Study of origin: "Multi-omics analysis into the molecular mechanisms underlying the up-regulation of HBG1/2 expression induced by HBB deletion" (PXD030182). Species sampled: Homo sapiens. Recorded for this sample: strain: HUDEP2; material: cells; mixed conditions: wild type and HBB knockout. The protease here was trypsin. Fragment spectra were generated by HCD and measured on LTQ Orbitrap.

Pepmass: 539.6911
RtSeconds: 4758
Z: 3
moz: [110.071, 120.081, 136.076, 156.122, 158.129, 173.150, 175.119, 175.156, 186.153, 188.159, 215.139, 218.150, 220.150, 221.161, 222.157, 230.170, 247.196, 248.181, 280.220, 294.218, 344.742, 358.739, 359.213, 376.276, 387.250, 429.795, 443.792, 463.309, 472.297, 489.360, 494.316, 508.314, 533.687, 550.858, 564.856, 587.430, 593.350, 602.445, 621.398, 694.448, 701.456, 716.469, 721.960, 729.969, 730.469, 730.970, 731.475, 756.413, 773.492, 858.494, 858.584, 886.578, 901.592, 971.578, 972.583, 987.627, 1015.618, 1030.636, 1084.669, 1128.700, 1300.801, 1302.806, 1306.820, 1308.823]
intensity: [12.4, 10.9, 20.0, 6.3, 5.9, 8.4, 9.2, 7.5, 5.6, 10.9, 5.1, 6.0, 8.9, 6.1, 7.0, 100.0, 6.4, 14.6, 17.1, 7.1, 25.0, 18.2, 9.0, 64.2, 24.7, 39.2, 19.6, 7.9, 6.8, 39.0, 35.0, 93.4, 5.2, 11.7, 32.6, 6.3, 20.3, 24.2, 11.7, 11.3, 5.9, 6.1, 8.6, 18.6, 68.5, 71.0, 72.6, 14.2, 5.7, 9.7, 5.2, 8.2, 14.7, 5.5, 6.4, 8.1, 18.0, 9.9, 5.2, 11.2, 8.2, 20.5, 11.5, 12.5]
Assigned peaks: 230.170 (whole tag) | 294.218 (b1²⁺) | 358.739 (b2²⁺) | 376.276 (y1) | 387.250 (b3²⁺) | 443.792 (b4²⁺) | 489.360 (y2) | 508.314 (b5²⁺) | 533.687 (parent-H2O³⁺) | 564.856 (b6²⁺) | 587.430 (b1) | 602.445 (y3) | 621.398 (b7²⁺) | 716.469 (b2) | 773.492 (b3) | 858.584 (a4) | 886.578 (b4) | 901.592 (y6) | 987.627 (a5) | 1015.618 (b5) | 1030.636 (y7) | 1128.700 (b6)
Rank 1: [TMT6plex]-K[TMT6plex]EGLELLK[TMT6plex], 99%
Precursor error: +2.1 ppm | Bond coverage: 7 of 7 | Source protein: Alpha-enolase (ENO1, P06733) | Protein positions: 221-228 | Neutral mass: 1616.051 Da | Specificity: one end was not made by the enzyme